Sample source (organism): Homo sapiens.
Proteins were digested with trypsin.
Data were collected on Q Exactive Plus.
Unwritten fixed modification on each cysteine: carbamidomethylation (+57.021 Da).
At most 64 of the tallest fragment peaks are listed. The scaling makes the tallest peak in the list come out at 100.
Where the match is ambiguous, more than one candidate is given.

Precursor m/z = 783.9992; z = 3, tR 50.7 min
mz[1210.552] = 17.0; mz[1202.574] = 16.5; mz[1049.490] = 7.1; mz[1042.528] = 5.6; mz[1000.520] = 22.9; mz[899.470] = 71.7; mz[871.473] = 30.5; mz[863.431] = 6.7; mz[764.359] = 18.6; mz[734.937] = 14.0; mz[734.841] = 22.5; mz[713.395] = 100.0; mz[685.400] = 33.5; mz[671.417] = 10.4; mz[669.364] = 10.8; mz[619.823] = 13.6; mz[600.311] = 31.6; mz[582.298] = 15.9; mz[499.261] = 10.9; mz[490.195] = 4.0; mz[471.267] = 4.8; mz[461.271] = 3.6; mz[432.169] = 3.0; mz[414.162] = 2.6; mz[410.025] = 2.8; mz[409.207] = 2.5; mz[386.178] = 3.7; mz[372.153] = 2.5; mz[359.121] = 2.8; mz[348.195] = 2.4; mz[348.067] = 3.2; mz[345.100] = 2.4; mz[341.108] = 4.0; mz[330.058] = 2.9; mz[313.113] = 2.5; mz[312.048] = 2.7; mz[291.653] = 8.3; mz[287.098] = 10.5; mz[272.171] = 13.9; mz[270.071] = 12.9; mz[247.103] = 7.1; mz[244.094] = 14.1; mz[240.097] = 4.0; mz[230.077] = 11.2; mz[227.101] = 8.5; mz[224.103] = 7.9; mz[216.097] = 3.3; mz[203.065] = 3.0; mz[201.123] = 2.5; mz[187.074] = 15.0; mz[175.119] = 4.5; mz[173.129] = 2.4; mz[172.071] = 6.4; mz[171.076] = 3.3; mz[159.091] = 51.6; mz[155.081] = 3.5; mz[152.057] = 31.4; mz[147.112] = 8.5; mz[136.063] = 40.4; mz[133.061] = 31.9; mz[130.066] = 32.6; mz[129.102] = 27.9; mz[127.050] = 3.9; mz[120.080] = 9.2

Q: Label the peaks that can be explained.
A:
133.061: y1 +N
247.103: y2 +N
490.195: y5 +GEG
386.178: b3 +RDN
499.261: b4 +L
600.311: b5 +T
713.395: b6 +L
899.470: b7 +W
1000.520: b8 +T
1202.574: b10 +SD
230.077: y2-17
287.098: y3-17
582.298: b5-18
291.653: b5-18^2
348.195: b6-18^2
471.267: a4
685.400: a6
871.473: a7
172.071: GN internal
203.065: SD internal
216.097: DQ-28 internal
244.094: DQ internal
359.121: QDD internal
372.153: DQQ internal
432.169: TSDQ internal
159.091: imm(W)

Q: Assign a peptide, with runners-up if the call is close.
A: RDNLTLWTSDQQDDDGGEGNN
How sure: confident